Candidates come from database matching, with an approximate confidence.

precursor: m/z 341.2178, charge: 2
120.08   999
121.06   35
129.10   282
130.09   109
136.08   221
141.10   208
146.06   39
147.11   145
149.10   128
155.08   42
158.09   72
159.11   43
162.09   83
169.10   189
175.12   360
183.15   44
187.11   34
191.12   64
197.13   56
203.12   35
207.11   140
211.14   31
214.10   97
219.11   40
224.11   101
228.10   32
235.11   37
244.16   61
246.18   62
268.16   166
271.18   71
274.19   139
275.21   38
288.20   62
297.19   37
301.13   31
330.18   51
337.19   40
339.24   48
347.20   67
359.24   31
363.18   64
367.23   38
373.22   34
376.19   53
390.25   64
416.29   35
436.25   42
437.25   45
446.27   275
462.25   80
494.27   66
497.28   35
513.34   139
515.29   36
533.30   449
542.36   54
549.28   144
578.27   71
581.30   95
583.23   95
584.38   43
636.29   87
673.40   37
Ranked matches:
* PAPAVVK (near certain, 99%)
PTMs: none | Chemical formula: C32H56N8O8 | Calculated monoisotopic mass: 680.4221 Da | Error: -1.6 ppm | Intensity explained: 19% | Backbone bonds with an ion: 6 of 6 | Source protein: Large ribosomal subunit protein eL8 (RPL7A, P62424) | Organism: Homo sapiens | Measured neutral mass: 680.421 Da
Annotated peaks: 129.10 -> y1-H2O | 130.09 -> y1-NH3 | 141.10 -> a2 | 147.11 -> y1 | 169.10 -> b2 | 246.18 -> y2 | 337.19 -> b4 | 416.29 -> y4 | 436.25 -> b5 | 513.34 -> y5 | 584.38 -> y6

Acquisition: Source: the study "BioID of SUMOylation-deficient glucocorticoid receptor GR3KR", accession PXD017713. Origin (species): Homo sapiens. The protease used was trypsin. Acquisition details: instrument LTQ Orbitrap Elite, fragmentation HCD.